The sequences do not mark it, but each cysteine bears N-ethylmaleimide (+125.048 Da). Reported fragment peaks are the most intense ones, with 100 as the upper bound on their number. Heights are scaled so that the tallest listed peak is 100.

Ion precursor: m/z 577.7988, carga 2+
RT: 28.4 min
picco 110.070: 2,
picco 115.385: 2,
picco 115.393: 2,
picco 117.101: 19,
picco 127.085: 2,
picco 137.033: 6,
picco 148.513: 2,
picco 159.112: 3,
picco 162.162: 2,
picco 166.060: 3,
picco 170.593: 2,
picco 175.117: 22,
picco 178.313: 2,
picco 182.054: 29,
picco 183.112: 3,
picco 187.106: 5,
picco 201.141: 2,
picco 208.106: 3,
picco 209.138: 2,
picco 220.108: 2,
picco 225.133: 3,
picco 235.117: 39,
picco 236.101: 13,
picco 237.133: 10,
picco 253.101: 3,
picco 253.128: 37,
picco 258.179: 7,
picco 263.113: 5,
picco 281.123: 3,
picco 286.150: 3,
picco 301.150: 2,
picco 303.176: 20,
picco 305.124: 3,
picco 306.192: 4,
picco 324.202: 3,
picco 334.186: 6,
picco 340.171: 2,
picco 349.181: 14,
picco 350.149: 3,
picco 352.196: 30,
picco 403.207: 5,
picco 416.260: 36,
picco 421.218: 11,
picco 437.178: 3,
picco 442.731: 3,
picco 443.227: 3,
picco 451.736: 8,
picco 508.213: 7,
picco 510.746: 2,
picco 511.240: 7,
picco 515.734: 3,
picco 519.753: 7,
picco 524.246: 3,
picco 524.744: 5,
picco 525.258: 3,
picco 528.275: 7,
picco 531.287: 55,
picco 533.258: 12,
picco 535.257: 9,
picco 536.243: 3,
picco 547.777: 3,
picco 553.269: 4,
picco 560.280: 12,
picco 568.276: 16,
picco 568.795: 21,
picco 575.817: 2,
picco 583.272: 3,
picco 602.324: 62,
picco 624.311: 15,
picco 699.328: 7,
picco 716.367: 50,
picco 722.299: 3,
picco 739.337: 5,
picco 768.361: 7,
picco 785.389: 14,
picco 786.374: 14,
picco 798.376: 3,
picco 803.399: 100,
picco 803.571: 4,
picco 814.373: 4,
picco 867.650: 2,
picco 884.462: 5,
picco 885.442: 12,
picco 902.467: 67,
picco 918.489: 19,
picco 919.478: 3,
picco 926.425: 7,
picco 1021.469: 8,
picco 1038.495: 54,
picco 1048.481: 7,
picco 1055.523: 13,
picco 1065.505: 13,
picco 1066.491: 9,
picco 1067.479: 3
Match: VH[Oxidation]VSNADLQR (good, 90%)
Modifications: oxidation on H2 | Chemical formula: C47H79N17O17 | Residues the ladder does not order: none
Assignments: {"110.070": "immonium H", "159.112": "VS-CO internal", "175.117": "y1", "187.106": "VS internal", "225.133": "a2", "235.117": "b2-H2O", "253.128": "b2", "286.150": "y2-NH3", "301.150": "VSN internal", "303.176": "y2", "324.202": "a3", "334.186": "b3-H2O", "352.196": "b3", "416.260": "y3", "421.218": "b4-H2O", "442.731": "y8-H2O(2+)", "443.227": "y8-NH3(2+)", "451.736": "y8(2+)", "519.753": "y9-NH3(2+)", "531.287": "y4", "535.257": "b5-H2O", "536.243": "b5-NH3", "553.269": "b5", "568.795": "p-H2O(2+)", "602.324": "y5", "624.311": "b6", "716.367": "y6", "722.299": "b7-NH3", "739.337": "b7", "785.389": "y7-H2O", "786.374": "y7-NH3", "803.399": "y7", "884.462": "y8-H2O", "885.442": "y8-NH3", "902.467": "y8", "1038.495": "y9-NH3", "1055.523": "y9"}

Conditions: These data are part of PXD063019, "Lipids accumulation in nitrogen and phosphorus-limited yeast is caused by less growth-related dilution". Organisms in this study: Yarrowia lipolytica and Rhodotorula toruloides. Sample details: strain: IFO0880; material: cells; method: label-free data-dependent acquisition, Orbitrap Fusion Lumos. The peptides come from proteins digested with trypsin. Fragmented using HCD.